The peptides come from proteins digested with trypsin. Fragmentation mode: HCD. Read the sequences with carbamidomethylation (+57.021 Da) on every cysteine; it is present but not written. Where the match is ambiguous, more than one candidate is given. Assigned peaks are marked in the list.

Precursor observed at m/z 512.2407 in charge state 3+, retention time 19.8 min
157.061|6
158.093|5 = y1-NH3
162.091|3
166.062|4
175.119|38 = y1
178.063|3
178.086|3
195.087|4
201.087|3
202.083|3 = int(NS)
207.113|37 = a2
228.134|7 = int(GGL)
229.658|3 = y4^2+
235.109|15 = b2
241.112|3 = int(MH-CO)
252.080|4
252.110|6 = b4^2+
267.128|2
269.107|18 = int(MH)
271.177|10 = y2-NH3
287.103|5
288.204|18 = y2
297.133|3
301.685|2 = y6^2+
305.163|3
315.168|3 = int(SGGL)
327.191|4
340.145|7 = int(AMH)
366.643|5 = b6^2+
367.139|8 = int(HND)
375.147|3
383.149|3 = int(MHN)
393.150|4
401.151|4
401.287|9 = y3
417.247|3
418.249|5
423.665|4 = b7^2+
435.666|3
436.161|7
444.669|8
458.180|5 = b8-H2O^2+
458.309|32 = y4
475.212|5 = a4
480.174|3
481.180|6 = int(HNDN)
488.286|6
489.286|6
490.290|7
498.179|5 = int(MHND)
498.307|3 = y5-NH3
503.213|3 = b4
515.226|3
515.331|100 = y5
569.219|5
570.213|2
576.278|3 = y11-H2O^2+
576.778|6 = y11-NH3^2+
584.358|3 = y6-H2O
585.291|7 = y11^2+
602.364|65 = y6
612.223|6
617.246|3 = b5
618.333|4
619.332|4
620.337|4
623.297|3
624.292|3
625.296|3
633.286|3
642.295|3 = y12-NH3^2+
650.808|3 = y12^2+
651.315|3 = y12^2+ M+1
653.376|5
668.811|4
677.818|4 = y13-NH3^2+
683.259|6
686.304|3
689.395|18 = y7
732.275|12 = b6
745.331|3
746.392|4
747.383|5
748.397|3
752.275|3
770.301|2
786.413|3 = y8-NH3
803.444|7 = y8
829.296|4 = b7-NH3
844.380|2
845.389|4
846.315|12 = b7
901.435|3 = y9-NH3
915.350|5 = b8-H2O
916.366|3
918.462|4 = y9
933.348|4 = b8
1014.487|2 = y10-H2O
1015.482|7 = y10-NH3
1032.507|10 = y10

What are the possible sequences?
YAMHNDNSSGGLIR (prob. 0.99)

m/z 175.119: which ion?
That's y1 at m/z 175.119, in other words the last residue (R), charge 1+.

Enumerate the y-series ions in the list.
y1, y2, y3, y4, y5, y6, y7, y8, y9, y10, y11 and y12.